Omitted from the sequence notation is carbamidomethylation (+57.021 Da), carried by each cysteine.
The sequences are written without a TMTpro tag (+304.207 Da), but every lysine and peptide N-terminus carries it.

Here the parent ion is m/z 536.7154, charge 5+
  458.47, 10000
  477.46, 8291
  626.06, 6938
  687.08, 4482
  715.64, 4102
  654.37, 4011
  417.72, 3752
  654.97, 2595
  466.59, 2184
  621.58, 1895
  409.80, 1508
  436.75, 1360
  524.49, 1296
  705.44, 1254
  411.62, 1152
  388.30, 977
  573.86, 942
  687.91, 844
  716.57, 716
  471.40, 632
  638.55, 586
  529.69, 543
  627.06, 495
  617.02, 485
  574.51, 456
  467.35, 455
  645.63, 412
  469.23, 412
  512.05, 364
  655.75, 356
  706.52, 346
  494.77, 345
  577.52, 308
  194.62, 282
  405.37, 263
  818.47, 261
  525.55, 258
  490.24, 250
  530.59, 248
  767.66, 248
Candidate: VEGDLKGPEVDIRDPK (confident)
Elemental formula: C100[13C]21H202N24[15N]6O36
Calculated monoisotopic mass: 2678.5425 Da
Mass error: -0.7 ppm
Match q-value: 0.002
Order taken from the database: V1-D4, D11-K16
Fragment assignments:
  458.47, 10000 y9^3+
  477.46, 8291 y10^3+
  626.06, 6938 b6^2+
  687.08, 4482 y9^2+
  715.64, 4102 y10^2+
  654.37, 4011 b7^2+
  417.72, 3752 n/a
  654.97, 2595 n/a
  466.59, 2184 n/a
  621.58, 1895 y11^3+
  409.80, 1508 b5^2+
  436.75, 1360 n/a
  524.49, 1296 y6^2+
  705.44, 1254 b4
  411.62, 1152 n/a
  388.30, 977 n/a
  573.86, 942 y7^2+
  687.91, 844 n/a
  716.57, 716 n/a
  471.40, 632 n/a
  638.55, 586 y8^2+
  529.69, 543 n/a
  627.06, 495 n/a
  617.02, 485 n/a
  574.51, 456 n/a
  467.35, 455 n/a
  645.63, 412 n/a
  469.23, 412 n/a
  512.05, 364 n/a
  655.75, 356 n/a
  706.52, 346 b4 13C
  494.77, 345 n/a
  577.52, 308 n/a
  194.62, 282 n/a
  405.37, 263 n/a
  818.47, 261 b5
  525.55, 258 n/a
  490.24, 250 n/a
  530.59, 248 n/a
  767.66, 248 b9^2+

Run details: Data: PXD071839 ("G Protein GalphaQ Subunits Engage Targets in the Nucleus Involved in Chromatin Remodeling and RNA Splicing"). Derived from Homo sapiens. Cleavage enzyme: trypsin. The spectra come from Orbitrap Fusion, and fragmentation was by CID. Fragment masses are of low resolution, good to about 0.5 m/z.